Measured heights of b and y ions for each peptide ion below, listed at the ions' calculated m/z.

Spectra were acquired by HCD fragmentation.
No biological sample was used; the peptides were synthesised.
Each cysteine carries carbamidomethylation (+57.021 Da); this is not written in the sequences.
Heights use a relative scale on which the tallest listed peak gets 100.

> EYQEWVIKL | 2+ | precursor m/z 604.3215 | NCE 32
132.102 7 y1
260.197 100 y2
293.113 5 b2
373.281 30 y3
421.172 10 b3
458.269 1 y7 2+
472.349 19 y4
550.214 6 b4
658.429 24 y5
736.294 5 b5
787.471 24 y6
835.362 6 b6
915.530 19 y7
948.446 1 b7
1078.593 2 y8

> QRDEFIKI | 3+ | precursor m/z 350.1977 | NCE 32
132.102 3 y1
260.197 16 y2
265.122 6 b4 2+
285.167 8 b2
400.194 17 b3
459.246 6 b7 2+
529.237 100 b4
676.305 98 b5
789.389 23 b6

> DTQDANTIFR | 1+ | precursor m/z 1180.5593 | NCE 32
175.119 20 y1
322.187 5 y2
345.140 3 b3
435.271 4 y3
460.167 7 b4
531.205 8 b5
536.319 5 y4
645.247 2 b6
650.362 4 y5
721.399 100 y6
746.295 12 b7
836.426 4 y7
859.379 2 b8
964.485 2 y8
1065.532 60 y9